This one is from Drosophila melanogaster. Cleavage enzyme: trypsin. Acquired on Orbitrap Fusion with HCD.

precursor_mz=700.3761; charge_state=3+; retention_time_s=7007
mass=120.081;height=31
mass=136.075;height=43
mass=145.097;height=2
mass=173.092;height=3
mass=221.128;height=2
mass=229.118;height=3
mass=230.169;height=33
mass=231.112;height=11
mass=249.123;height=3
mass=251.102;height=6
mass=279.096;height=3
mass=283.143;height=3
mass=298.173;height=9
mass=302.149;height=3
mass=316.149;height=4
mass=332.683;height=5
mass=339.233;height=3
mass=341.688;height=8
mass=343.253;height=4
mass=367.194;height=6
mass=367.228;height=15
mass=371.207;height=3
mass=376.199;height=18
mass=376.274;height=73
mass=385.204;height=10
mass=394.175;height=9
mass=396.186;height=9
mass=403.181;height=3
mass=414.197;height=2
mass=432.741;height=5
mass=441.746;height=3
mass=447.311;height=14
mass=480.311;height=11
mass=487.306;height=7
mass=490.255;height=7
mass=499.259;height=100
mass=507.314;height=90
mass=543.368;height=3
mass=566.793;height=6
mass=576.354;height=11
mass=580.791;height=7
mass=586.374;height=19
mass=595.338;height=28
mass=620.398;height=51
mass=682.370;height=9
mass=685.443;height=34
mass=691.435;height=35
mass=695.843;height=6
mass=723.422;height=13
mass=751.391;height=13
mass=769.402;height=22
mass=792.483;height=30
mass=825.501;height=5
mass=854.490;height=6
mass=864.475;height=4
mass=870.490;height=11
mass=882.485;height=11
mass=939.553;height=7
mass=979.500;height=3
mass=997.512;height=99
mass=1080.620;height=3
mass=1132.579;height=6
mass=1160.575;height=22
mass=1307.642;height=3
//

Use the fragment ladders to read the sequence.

The neutral mass calculated from the precursor m/z 700.3761 and charge 3+ is 2098.106 Da.

In the y series, reading runs from the C-terminus and begins at water plus a proton (19.018):
y1 376.274: +357.256 = K(+229.16)
y2 507.314: +131.040 = M
y3 620.398: +113.084 = L/I
y4 691.435: +71.037 = A
y5 792.483: +101.048 = T
y6 939.553: +147.070 = F
From the last y ion to the intact peptide (MH+): 1159.56 = unidentified residues

b ladder as read from the N-terminus, with a proton (1.007) as the base:
b1 367.228: +366.221 = H with the terminal +229.16
b2 480.311: +113.083 = L/I
b3 595.338: +115.027 = D
b4 682.370: +87.032 = S
b5 769.402: +87.032 = S
b6 882.485: +113.083 = L/I
b7 997.512: +115.027 = D
b8 1160.575: +163.063 = Y
b9 1307.642: +147.067 = F

We match the spectrum to (+229.16)-HLDSSLDYFTALMK(+229.16), calculated mass 2098.117 Da. The masses do not tell L from I, so that choice is not read from the ladders.

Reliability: confident
Matched peaks: {"376.274": "y1", "507.314": "y2", "620.398": "y3", "691.435": "y4", "792.483": "y5", "939.553": "y6", "367.228": "b1", "480.311": "b2", "595.338": "b3", "298.173": "b3²⁺", "682.370": "b4", "341.688": "b4²⁺", "769.402": "b5", "385.204": "b5²⁺", "882.485": "b6", "441.746": "b6²⁺", "997.512": "b7", "499.259": "b7²⁺", "1160.575": "b8", "580.791": "b8²⁺", "1307.642": "b9", "332.683": "b4-H2O²⁺", "751.391": "b5-H2O", "376.199": "b5-H2O²⁺", "864.475": "b6-H2O", "432.741": "b6-H2O²⁺", "979.500": "b7-H2O", "490.255": "b7-H2O²⁺", "695.843": "b10-H2O²⁺", "339.233": "a1", "854.490": "a6", "1132.579": "a8", "145.097": "internal TA-CO", "173.092": "internal TA", "221.128": "internal FT-CO", "229.118": "internal LD", "231.112": "internal FT-H2O", "249.123": "internal FT", "251.102": "internal DY-CO", "279.096": "internal DY", "316.149": "internal LDS", "403.181": "internal LDSS", "120.081": "immonium F", "136.075": "immonium Y", "230.169": "intact tag"}